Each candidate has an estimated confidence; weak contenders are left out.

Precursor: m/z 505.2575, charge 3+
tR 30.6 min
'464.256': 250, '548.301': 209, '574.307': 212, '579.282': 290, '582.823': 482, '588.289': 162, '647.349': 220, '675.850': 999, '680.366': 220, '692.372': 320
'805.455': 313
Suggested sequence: YGESGSKLIDMSVK (prob. 99%)
Formula: C65H108N16O23S; Explained intensity: 84%; Cleavages seen: 7 of 13; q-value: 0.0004; Source protein: ATP synthase subunit delta, chloroplastic (ATPD, Q9SSS9); Location: 202-215
Ions assigned: y4 464.256; y11-NH3++ 574.307; y5 579.282; y11++ 582.823; y12++ 647.349; y13++ 675.850; y6 692.372; y7 805.455

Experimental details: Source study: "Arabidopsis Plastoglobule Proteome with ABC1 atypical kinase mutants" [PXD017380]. Sample organism: Arabidopsis thaliana. The sample: strain: Col-0; time: 2.5 weeks growth; medium: soil, 16 hour photoperiod. Peptides were generated by digestion with trypsin. Measured on Q Exactive.